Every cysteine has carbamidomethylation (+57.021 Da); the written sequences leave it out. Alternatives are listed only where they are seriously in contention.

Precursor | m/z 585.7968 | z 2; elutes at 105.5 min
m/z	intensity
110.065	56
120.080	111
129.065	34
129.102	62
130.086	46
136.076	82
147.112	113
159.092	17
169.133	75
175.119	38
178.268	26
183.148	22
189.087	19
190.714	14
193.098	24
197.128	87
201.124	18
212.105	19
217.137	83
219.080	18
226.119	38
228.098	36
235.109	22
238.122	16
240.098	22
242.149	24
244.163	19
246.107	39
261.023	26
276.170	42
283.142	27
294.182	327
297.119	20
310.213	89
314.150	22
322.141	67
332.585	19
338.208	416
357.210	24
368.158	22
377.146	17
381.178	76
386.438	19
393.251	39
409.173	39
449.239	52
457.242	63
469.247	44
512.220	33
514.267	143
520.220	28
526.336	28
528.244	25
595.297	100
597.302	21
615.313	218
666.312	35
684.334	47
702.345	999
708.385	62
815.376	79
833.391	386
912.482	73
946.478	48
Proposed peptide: [Gln->pyro-Glu]-QLLMSTGYFK
Certainty: 0.99
Modifications: cyclisation to pyroglutamate on the N-terminus; Elemental formula: C55H83N11O15S; Monoisotopic mass: 1169.5791 Da; Intensity explained: 74%; Bonds covered: 8 of 9; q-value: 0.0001; From protein: Mitochondrial 2-oxoglutarate/malate carrier protein (g.40966, A0A1B6FLT0); Protein positions: 196-205; Neutral mass: 1169.579 Da; Residues the ladder does not order: Q1-L2
Peak assignments: 147.112 = y1 +K | 294.182 = y2 +F | 457.242 = y3 +Y | 514.267 = y4 +G | 615.313 = y5 +T | 702.345 = y6 +S | 833.391 = y7 +M | 946.478 = y8 +L | 338.208 = b3 +[Gln->pyro-Glu]-QLL | 469.247 = b4 +M | 129.102 = y1-18 | 130.086 = y1-17 | 276.170 = y2-18 | 597.302 = y5-18 | 684.334 = y6-18 | 815.376 = y7-18 | 197.128 = a2 | 310.213 = a3 | 189.087 = int(ST) | 219.080 = int(MS) | 228.098 = int(STG-18) | 246.107 = int(STG) | 322.141 = int(TGY) | 368.158 = int(GYF) | 377.146 = int(MSTG) | 409.173 = int(STGY) | 120.080 = imm F | 136.076 = imm Y

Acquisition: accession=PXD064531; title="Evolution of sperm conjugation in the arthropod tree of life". Experimental condition: organism: Cuerna striata; material: spermatostyles (pooled from several males); extract: SDS-PAGE gel slice, in-gel tryptic digest; fraction: gel slice 3. Protein digestion was performed with trypsin. The mass spectrometer was Orbitrap Fusion Lumos.